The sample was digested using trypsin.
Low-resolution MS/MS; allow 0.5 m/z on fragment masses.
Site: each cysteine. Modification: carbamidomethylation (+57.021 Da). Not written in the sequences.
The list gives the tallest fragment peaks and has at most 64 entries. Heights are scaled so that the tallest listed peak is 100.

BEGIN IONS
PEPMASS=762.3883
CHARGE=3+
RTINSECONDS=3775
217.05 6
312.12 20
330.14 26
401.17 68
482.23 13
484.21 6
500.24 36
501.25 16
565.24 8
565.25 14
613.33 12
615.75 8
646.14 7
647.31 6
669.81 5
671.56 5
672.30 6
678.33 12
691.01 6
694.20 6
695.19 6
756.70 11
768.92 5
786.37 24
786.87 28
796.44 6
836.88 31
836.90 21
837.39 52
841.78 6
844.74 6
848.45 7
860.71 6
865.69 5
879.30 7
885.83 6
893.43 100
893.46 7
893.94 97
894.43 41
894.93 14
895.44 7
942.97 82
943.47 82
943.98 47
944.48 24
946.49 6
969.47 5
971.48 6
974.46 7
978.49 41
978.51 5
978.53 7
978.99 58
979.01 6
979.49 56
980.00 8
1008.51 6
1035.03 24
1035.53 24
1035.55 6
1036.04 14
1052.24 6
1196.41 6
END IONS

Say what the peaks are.
  217.05 b2
  312.12 b3-H2O
  330.14 b3
  401.17 b4
  482.23 b5-H2O
  500.24 b5
  501.25 b5 iso1
  565.25 y5
  613.33 b6
  615.75 y10++
  672.30 y11++
  678.33 y6
  756.70 precursor-H2O+++
  786.87 y13++
  837.39 y14++
  893.43 y15++
  942.97 y16++
  978.49 y8
  978.99 y17++
  1035.53 y18++

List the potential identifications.
DTLAVITDIIDHNWIFADGR
P(correct): 99%
Alternatives: -

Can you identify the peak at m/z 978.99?
Assignment for m/z 978.99: y17++, i.e. the last 17 residues (AVITDIIDHNWIFADGR), charge 2+.

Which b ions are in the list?
b2, b3, b4, b5 and b6.

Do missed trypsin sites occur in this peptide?
Missed cleavages: none.

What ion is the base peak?
m/z 893.43 is y15++: the last 15 residues (ITDIIDHNWIFADGR), charge 2+.